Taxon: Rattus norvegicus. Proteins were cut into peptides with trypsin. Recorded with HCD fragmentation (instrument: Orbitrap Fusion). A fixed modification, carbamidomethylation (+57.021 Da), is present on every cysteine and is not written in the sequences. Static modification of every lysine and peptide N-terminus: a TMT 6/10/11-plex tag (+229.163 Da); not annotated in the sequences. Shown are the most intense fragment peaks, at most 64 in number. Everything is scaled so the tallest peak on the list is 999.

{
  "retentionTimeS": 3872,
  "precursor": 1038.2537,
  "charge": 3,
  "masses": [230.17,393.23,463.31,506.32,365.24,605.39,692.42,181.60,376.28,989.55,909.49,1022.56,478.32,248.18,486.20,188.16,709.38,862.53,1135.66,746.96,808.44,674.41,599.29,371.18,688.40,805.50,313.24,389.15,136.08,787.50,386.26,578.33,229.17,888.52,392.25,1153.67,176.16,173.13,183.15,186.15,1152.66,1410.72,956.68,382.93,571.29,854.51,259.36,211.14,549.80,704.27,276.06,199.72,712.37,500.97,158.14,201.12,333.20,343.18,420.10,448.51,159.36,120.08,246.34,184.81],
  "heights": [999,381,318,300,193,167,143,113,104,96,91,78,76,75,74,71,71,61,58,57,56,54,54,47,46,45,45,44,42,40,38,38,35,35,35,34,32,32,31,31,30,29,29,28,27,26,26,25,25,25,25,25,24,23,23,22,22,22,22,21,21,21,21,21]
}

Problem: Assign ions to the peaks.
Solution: {"y1": 376.28, "y2": 463.31, "y3": 578.33, "y4": 709.38, "y5": 808.44, "y6": 909.49, "y10": 1410.72, "b1": 393.23, "b2": 506.32, "b3": 605.39, "b4": 692.42, "b5": 805.50, "b6": 862.53, "b7": 1022.56, "b9 2+": 746.96, "b13 2+": 989.55, "b4-H2O": 674.41, "b5-H2O": 787.50, "a1": 365.24, "a2": 478.32, "int(SL-CO)": 173.13, "int(PL-CO)": 183.15, "int(SL)": 201.12, "int(PL)": 211.14, "int(CD)": 276.06, "int(PLC)": 371.18, "int(LCD)": 389.15, "int(PLCD)": 486.20, "int(PLCDL)": 599.29, "int(GCIK)": 688.40, "int(PLCDLL)": 712.37, "Y immonium": 136.08, "intact tag": 230.17}

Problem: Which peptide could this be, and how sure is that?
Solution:
#1 YLVSLGCIKPLCDLLTVMDSK (99%)

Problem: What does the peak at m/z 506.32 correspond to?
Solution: The peak at m/z 506.32 is assigned to b2, which represents the first 2 residues (YL), charge 1+.

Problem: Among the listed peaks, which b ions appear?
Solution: b1, b2, b3, b4, b5, b6, b7, b9 and b13.

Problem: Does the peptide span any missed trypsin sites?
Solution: None present.